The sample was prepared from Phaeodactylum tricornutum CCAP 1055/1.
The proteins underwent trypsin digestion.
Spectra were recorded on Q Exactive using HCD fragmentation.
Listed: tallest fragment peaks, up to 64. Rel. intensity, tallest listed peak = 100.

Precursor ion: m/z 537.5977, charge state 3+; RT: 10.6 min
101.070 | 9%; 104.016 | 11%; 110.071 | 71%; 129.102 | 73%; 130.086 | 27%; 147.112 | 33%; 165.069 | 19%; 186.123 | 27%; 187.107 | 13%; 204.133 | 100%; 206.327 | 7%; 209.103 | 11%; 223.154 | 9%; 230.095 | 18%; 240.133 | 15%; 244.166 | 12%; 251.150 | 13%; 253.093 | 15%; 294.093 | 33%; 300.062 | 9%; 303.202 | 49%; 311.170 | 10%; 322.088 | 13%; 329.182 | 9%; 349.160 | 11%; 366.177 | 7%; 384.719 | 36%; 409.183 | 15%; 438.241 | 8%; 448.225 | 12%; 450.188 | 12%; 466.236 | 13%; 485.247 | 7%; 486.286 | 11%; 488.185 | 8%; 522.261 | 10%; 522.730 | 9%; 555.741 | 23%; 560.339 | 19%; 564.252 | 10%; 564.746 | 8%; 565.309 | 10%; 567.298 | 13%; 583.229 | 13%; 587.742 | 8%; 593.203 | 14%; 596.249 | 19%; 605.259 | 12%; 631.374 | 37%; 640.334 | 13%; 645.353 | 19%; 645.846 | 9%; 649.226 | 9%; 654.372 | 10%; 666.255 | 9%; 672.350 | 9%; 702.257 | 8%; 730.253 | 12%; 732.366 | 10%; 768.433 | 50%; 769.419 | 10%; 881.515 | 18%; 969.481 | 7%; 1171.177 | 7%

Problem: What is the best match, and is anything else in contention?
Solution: M[+15.9949]C[+71.0371]GVDHIHAGTVVGK
Match probability: 0.90

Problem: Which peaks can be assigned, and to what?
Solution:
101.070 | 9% none; 104.016 | 11% none; 110.071 | 71% imm H; 129.102 | 73% y1-H2O; 130.086 | 27% y1-NH3; 147.112 | 33% y1; 165.069 | 19% none; 186.123 | 27% y2-H2O; 187.107 | 13% y2-NH3; 204.133 | 100% y2; 206.327 | 7% none; 209.103 | 11% internal-HA; 223.154 | 9% internal-HI-CO; 230.095 | 18% none; 240.133 | 15% none; 244.166 | 12% none; 251.150 | 13% internal-HI; 253.093 | 15% internal-DH; 294.093 | 33% a2; 300.062 | 9% none; 303.202 | 49% y3; 311.170 | 10% none; 322.088 | 13% b2; 329.182 | 9% internal-AGTV; 349.160 | 11% none; 366.177 | 7% internal-DHI; 384.719 | 36% y8^2; 409.183 | 15% internal-GVDH; 438.241 | 8% none; 448.225 | 12% none; 450.188 | 12% none; 466.236 | 13% none; 485.247 | 7% none; 486.286 | 11% y5-NH3; 488.185 | 8% none; 522.261 | 10% none; 522.730 | 9% none; 555.741 | 23% none; 560.339 | 19% y6; 564.252 | 10% none; 564.746 | 8% none; 565.309 | 10% none; 567.298 | 13% y11^2; 583.229 | 13% none; 587.742 | 8% none; 593.203 | 14% b5; 596.249 | 19% b11-H2O^2; 605.259 | 12% b11^2; 631.374 | 37% y7; 640.334 | 13% none; 645.353 | 19% y13^2; 645.846 | 9% none; 649.226 | 9% none; 654.372 | 10% none; 666.255 | 9% none; 672.350 | 9% none; 702.257 | 8% none; 730.253 | 12% b6; 732.366 | 10% y14^2; 768.433 | 50% y8; 769.419 | 10% none; 881.515 | 18% y9; 969.481 | 7% none; 1171.177 | 7% none

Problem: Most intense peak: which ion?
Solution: Ion y2 is the peak at m/z 204.133: the last 2 residues (GK), charge 1+.

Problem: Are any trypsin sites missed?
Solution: Missed cleavages: none.

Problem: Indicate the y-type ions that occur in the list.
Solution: y1, y2, y3, y6, y7, y8, y9, y11, y13 and y14.